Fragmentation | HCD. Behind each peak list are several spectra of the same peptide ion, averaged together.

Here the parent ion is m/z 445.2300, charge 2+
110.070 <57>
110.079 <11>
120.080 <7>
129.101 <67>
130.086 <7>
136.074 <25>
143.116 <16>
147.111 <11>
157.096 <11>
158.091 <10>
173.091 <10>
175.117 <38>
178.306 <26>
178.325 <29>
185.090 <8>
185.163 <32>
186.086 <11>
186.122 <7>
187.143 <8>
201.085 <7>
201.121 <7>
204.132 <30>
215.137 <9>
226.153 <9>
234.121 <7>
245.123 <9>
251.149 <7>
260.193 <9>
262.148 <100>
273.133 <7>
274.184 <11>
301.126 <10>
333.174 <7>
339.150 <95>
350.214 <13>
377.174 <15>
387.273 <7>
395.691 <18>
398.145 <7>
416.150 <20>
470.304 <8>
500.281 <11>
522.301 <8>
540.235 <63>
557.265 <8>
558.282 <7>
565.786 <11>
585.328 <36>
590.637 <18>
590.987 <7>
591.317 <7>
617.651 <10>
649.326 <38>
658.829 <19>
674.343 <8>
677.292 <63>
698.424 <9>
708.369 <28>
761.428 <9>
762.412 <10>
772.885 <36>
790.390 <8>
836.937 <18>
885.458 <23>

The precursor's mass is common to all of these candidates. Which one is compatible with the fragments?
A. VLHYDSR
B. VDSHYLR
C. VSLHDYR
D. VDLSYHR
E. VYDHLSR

VLHYDSR, listed as A. Matched ions (b and y): 8 for A, 3 for B, 3 for C, 3 for D and 4 for E.

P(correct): 0.99
Ion assignments:
175.117	y1
262.148	y2
377.174	y3
540.235	y4
677.292	y5
339.150	y5²⁺
395.691	y6²⁺
350.214	b3
158.091	y1-NH3
245.123	y2-NH3
185.163	a2
251.149	internal LH
273.133	internal HY-CO
301.126	internal HY
416.150	internal HYD
110.070	immonium H
136.074	immonium Y